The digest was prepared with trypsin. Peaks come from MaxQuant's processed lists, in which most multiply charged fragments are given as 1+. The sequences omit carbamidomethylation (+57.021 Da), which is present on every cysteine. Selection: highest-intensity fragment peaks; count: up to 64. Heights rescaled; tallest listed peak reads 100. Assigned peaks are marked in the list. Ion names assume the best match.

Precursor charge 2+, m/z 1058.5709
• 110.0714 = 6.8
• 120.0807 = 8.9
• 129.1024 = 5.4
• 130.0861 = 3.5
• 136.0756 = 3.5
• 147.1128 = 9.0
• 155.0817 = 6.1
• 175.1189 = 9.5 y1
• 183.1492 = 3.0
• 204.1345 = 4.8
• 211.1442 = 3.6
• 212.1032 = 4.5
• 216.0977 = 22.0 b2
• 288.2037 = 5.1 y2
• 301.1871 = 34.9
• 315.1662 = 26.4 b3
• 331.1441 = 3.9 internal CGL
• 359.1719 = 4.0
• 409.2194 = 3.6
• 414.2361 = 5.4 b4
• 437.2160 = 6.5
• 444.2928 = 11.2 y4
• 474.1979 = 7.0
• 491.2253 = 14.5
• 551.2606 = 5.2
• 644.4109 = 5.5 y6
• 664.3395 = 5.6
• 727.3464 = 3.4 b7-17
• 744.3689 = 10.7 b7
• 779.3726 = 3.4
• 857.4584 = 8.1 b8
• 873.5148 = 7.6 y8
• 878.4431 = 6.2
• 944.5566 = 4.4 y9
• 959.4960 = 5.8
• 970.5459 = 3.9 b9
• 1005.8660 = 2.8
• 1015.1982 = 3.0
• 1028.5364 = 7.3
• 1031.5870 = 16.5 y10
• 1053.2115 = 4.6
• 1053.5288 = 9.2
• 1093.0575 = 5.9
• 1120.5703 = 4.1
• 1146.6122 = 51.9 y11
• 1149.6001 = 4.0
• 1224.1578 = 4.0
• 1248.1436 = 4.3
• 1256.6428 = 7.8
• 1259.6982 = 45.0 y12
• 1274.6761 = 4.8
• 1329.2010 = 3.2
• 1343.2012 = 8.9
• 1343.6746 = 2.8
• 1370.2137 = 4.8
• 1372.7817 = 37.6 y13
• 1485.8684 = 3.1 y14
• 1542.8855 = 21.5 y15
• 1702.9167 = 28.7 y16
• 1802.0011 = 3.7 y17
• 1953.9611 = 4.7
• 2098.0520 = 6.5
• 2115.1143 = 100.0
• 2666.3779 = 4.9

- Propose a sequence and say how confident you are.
  TNVVCGLLIDSATQTVGVIR
P(correct): 99%
Could also be: none

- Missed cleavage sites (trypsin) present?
  None were missed.